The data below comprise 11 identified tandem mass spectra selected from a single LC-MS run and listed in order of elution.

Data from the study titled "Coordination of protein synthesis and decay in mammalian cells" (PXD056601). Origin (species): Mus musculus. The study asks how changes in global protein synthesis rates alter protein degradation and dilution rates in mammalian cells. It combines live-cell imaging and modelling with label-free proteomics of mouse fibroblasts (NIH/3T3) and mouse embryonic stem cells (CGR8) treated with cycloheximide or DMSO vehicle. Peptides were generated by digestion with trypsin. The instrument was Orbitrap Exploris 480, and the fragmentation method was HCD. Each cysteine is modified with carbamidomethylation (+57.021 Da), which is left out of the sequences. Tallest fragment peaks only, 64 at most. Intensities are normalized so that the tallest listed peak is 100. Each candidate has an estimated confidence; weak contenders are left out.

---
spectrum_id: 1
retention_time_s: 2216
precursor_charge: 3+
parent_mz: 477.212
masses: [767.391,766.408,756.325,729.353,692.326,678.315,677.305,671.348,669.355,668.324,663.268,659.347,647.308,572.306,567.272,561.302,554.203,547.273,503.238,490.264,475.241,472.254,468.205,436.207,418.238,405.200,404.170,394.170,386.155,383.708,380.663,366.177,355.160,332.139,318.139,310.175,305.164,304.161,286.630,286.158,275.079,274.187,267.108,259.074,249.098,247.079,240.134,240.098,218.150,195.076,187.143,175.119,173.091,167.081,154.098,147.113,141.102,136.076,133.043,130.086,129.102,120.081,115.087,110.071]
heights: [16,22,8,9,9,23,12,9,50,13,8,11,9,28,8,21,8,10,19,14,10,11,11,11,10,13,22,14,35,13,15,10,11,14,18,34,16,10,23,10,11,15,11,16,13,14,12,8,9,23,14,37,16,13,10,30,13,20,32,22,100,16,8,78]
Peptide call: QM(ox)NDEKTAADYK
Posterior probability: 90%
Explained peaks:
m/z 129.10: y1-H2O
m/z 130.09: y1-NH3
m/z 136.08: imm(Y)
m/z 147.11: y1
m/z 259.07: b2-NH3
m/z 310.18: y2
m/z 567.27: y5
m/z 668.32: y6
Probably mixed in: HEHVCPPPQEAK (3+, m/z 476.89): y2 218.15, b2 267.11, b3 404.17, b4 503.24, y5 572.31, b5 663.27, y6 669.36, y7 766.41

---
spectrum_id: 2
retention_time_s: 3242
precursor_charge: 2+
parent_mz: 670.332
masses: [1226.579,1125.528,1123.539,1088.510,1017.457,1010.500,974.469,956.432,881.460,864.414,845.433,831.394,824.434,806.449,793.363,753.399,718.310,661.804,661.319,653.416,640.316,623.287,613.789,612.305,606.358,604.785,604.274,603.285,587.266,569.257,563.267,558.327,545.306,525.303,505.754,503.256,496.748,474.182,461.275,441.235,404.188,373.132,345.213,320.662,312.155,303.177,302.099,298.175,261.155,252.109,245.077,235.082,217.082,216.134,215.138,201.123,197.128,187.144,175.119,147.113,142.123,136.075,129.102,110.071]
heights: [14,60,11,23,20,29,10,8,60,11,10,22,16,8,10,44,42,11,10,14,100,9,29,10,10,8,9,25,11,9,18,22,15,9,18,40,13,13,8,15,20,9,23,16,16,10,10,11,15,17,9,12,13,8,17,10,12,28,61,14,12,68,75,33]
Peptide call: LTDEGAIHVNDR
Posterior probability: 99%
Explained peaks:
m/z 110.07: imm(H)
m/z 175.12: y1
m/z 187.14: a2
m/z 197.13: b2-H2O
m/z 215.14: b2
m/z 217.08: internal TD
m/z 245.08: internal DE
m/z 302.10: internal DEG
m/z 312.16: b3-H2O
m/z 373.13: internal DEGA
m/z 404.19: y3
m/z 441.24: y8(2+)
m/z 496.75: y9-H2O(2+)
m/z 503.26: y4
m/z 505.75: y9(2+)
m/z 563.27: y10(2+)
m/z 569.26: b6-H2O
m/z 587.27: b6
m/z 604.79: y11-H2O(2+)
m/z 613.79: y11(2+)
m/z 623.29: y5-NH3
m/z 640.32: y5
m/z 753.40: y6
m/z 824.43: y7
m/z 881.46: y8
m/z 1010.50: y9
m/z 1125.53: y10
m/z 1226.58: y11

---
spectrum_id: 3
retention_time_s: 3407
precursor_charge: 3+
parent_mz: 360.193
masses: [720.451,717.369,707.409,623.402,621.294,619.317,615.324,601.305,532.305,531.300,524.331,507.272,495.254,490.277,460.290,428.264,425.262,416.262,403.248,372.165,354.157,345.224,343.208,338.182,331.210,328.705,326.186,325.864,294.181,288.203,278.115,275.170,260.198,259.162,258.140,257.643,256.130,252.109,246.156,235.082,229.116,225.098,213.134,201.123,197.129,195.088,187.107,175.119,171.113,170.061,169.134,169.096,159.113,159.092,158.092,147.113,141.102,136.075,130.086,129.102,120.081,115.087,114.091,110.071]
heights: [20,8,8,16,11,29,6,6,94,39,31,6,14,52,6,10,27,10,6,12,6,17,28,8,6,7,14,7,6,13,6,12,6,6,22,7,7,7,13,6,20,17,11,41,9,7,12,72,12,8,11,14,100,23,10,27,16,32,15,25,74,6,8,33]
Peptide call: FSHLVGYGAK
Posterior probability: 90%
Explained peaks:
m/z 110.07: imm(H)
m/z 120.08: imm(F)
m/z 129.10: y1-H2O
m/z 130.09: y1-NH3
m/z 136.08: imm(Y)
m/z 147.11: y1
m/z 201.12: y2-NH3
m/z 275.17: y3
m/z 278.12: internal GYG
m/z 338.18: internal SHL
m/z 354.16: b3-H2O
m/z 372.17: b3
m/z 495.25: y5
m/z 707.41: y7

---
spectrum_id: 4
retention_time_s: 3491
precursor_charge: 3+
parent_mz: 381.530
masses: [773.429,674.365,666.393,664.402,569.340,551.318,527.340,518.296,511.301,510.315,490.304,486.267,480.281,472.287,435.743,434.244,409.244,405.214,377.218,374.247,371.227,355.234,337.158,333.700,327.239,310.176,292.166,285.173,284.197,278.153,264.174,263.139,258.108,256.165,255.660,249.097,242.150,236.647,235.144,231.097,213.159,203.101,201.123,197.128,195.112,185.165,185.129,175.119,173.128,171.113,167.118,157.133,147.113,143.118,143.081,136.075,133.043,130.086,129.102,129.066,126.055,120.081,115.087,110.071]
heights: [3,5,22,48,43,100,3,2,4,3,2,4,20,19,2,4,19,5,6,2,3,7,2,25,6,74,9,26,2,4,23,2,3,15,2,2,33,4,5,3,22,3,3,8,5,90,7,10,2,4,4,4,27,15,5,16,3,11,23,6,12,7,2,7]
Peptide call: QHALCVGVMK
Posterior probability: 90%
Explained peaks:
m/z 110.07: imm(H)
m/z 129.10: y1-H2O
m/z 130.09: y1-NH3
m/z 133.04: imm(C(cam))
m/z 147.11: y1
m/z 249.10: b2-NH3
m/z 278.15: y2
m/z 337.16: b3
m/z 377.22: y3
m/z 434.24: y4
Probably mixed in: IGAEVYHNLK (3+, m/z 381.88): b2 171.11, b3 242.15, y4 511.30, y5 674.37, y6 773.43

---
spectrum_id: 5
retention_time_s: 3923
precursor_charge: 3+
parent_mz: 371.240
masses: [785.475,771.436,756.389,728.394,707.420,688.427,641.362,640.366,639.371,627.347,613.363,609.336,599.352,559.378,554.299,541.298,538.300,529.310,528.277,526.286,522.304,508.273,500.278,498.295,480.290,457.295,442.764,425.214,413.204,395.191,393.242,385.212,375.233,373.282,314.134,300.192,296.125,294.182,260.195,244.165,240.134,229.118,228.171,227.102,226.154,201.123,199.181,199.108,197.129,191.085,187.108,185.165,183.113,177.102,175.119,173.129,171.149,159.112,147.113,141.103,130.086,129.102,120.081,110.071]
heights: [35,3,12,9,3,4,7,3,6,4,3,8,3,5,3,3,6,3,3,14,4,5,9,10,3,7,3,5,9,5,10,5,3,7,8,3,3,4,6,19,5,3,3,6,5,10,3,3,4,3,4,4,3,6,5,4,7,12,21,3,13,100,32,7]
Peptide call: VVKPESVLIK
Posterior probability: 99%
Explained peaks:
m/z 129.10: y1-H2O
m/z 130.09: y1-NH3
m/z 147.11: y1
m/z 171.15: a2
m/z 260.20: y2
m/z 296.13: internal PES-H2O
m/z 300.19: internal SVL
m/z 314.13: internal PES
m/z 373.28: y3
m/z 393.24: y7(2+)
m/z 413.20: internal PESV
m/z 457.30: y8(2+)
m/z 526.29: internal PESVL
m/z 559.38: y5
m/z 639.37: internal PESVLI
m/z 640.37: b6
m/z 688.43: y6
m/z 785.48: y7

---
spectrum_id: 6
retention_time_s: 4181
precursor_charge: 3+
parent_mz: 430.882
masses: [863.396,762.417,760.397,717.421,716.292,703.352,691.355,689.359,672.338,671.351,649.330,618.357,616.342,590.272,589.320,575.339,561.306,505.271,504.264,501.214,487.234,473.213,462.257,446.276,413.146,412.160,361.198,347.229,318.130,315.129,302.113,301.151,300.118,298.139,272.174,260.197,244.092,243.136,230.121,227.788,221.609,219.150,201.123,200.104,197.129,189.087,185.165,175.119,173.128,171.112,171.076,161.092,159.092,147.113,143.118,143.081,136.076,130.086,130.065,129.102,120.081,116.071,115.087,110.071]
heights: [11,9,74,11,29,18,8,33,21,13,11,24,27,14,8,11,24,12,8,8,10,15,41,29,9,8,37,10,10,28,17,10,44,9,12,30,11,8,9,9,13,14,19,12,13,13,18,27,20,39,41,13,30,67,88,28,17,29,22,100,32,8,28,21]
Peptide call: KGDWNDIDSIK
Posterior probability: 99%
Explained peaks:
m/z 129.10: y1-H2O
m/z 130.09: y1-NH3
m/z 147.11: y1
m/z 159.09: imm(W)
m/z 260.20: y2
m/z 301.15: b3
m/z 347.23: y3
m/z 462.26: y4
m/z 487.23: b4
m/z 575.34: y5

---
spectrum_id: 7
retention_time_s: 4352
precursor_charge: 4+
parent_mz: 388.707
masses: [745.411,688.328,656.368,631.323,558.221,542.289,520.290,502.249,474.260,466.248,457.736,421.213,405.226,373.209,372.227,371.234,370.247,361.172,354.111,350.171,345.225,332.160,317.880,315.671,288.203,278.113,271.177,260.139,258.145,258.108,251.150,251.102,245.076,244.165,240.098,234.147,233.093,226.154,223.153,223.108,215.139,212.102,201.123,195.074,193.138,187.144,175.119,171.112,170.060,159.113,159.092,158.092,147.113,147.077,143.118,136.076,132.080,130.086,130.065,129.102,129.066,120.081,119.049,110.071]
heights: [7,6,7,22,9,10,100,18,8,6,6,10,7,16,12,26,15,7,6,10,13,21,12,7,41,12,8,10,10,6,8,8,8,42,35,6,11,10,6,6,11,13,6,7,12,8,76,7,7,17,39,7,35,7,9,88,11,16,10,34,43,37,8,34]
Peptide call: YSVAVTWGGHHIPK
Posterior probability: 99%
Explained peaks:
m/z 110.07: imm(H)
m/z 129.10: y1-H2O
m/z 130.09: y1-NH3
m/z 136.08: imm(Y)
m/z 147.11: y1
m/z 159.09: imm(W)
m/z 223.11: a2
m/z 226.15: y2-H2O
m/z 233.09: b2-H2O
m/z 244.17: y2
m/z 251.10: b2
m/z 258.15: internal SVA
m/z 332.16: b3-H2O
m/z 350.17: b3
m/z 373.21: y7(2+)
m/z 457.74: y8-NH3(2+)
m/z 466.25: y8(2+)
m/z 745.41: y7

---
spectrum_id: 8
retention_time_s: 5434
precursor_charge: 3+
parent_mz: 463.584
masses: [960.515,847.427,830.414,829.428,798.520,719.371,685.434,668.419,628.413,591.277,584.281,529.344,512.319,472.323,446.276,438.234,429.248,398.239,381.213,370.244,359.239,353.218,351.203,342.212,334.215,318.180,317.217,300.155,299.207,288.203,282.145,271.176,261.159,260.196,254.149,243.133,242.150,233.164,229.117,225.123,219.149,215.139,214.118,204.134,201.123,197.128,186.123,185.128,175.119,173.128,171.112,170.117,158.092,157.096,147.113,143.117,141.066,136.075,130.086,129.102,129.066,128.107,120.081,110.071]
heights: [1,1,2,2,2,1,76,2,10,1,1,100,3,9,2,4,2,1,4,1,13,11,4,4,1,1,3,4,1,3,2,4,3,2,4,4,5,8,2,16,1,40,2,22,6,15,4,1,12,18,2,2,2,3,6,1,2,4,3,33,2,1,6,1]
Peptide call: SIDLIQKWEEK
Posterior probability: 90%
Explained peaks:
m/z 129.10: y1-H2O
m/z 130.09: y1-NH3
m/z 147.11: y1
m/z 173.13: a2
m/z 201.12: b2
m/z 591.28: y4
m/z 719.37: y5
m/z 847.43: y6
m/z 960.52: y7

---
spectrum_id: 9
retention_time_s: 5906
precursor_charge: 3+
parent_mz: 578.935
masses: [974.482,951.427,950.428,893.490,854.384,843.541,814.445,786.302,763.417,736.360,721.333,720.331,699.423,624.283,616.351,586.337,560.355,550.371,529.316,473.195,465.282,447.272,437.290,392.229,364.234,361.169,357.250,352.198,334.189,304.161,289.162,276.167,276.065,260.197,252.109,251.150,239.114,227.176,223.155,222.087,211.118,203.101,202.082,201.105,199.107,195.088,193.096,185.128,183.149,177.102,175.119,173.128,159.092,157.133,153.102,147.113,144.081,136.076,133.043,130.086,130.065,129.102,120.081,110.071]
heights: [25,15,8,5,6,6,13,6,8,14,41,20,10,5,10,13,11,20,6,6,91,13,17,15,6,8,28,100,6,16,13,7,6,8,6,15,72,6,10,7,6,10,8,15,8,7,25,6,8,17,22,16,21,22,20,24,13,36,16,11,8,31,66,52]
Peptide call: GYNHPCGWFCVPLK
Posterior probability: 90%
Explained peaks:
m/z 110.07: imm(H)
m/z 120.08: imm(F)
m/z 129.10: y1-H2O
m/z 130.09: y1-NH3
m/z 133.04: imm(C(cam))
m/z 136.08: imm(Y)
m/z 147.11: y1
m/z 159.09: imm(W)
m/z 193.10: a2
m/z 260.20: y2
m/z 357.25: y3
m/z 616.35: y5
m/z 763.42: y6
m/z 786.30: b7
Probably mixed in: ALCDLGPWVK (2+, m/z 579.80): b2 185.13, y4 529.32, y5 586.34, y6 699.42, y7 814.45, y8 974.48

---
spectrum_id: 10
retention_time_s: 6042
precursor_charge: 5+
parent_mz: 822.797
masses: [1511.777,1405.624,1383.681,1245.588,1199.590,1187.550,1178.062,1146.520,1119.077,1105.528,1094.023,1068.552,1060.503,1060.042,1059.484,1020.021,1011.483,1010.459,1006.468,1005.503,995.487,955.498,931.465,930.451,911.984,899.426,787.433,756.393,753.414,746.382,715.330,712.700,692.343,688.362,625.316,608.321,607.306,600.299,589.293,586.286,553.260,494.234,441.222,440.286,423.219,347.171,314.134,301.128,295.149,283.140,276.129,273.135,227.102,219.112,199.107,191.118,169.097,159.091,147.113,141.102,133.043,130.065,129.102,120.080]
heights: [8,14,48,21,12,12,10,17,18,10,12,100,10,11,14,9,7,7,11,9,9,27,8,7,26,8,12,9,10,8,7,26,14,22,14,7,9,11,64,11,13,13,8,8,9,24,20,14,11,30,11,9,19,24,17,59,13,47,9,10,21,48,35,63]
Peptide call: AFQFVETHGEVCPANWTPESPTIKPSPTASKEYFEK
Posterior probability: 99%
Explained peaks:
m/z 120.08: imm(F)
m/z 129.10: y1-H2O
m/z 133.04: imm(C(cam))
m/z 141.10: internal PA-CO
m/z 147.11: y1
m/z 159.09: imm(W)
m/z 169.10: internal PA
m/z 191.12: a2
m/z 199.11: internal TP
m/z 219.11: b2
m/z 227.10: internal PE
m/z 273.14: internal NW-CO
m/z 283.14: internal PAN
m/z 301.13: internal NW
m/z 314.13: internal PES
m/z 347.17: b3
m/z 423.22: y3
m/z 440.29: internal PTIK
m/z 494.23: b4
m/z 586.29: y4
m/z 600.30: y10(2+)
m/z 608.32: y16(3+)
m/z 625.32: internal PESPTI
m/z 692.34: y12(2+)
m/z 712.70: y19(3+)
m/z 715.33: y5
m/z 746.38: y20(3+)
m/z 756.39: y13(2+)
m/z 911.98: y16(2+)
m/z 930.45: y7
m/z 955.50: y17(2+)
m/z 1020.02: y18(2+)
m/z 1060.04: y19-NH3(2+)
m/z 1068.55: y19(2+)
m/z 1119.08: y20(2+)
m/z 1146.52: b10
m/z 1199.59: y10
m/z 1245.59: b11
m/z 1383.68: y12
m/z 1405.62: b12
m/z 1511.78: y13
Probably mixed in: VAPQHASADEVVVSEAESHVSGVSMVVPSTER (4+, m/z 823.40): y5 589.29, y6 688.36, y7 787.43, y9 1005.50, b11 1105.53

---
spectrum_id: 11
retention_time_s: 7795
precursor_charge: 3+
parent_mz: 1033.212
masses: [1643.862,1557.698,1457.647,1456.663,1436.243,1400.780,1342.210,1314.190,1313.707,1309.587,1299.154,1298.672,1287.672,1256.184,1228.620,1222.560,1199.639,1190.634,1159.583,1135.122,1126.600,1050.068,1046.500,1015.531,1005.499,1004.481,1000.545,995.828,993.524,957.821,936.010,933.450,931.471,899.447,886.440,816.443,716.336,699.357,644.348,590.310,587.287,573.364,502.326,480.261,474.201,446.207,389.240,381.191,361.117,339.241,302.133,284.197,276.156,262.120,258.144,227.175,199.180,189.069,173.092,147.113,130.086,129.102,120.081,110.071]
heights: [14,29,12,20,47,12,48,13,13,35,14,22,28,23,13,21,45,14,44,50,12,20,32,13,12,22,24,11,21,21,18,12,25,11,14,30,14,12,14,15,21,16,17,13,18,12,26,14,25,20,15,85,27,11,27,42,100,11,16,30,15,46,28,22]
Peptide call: LLGMGDIEGLIDKVNELKLDDNEALIEK
Posterior probability: 99%
Explained peaks:
m/z 129.10: y1-H2O
m/z 130.09: y1-NH3
m/z 147.11: y1
m/z 189.07: internal GM
m/z 199.18: a2
m/z 227.18: b2
m/z 258.14: y2-H2O
m/z 276.16: y2
m/z 284.20: b3
m/z 361.12: internal GMGD
m/z 389.24: y3
m/z 502.33: y4
m/z 573.36: y5
m/z 587.29: b6
m/z 644.35: y11(2+)
m/z 816.44: y7
m/z 886.44: b9
m/z 931.47: y8
m/z 936.01: y16(2+)
m/z 993.52: y17(2+)
m/z 1046.50: y9
m/z 1050.07: y18(2+)
m/z 1126.60: y20-NH3(2+)
m/z 1135.12: y20(2+)
m/z 1159.58: y10
m/z 1190.63: y21-H2O(2+)
m/z 1199.64: y21(2+)
m/z 1256.18: y22(2+)
m/z 1287.67: y11
m/z 1298.67: b24(2+)
m/z 1313.71: y23(2+)
m/z 1342.21: y24(2+)
m/z 1400.78: y12
m/z 1436.24: y26(2+)
m/z 1643.86: y14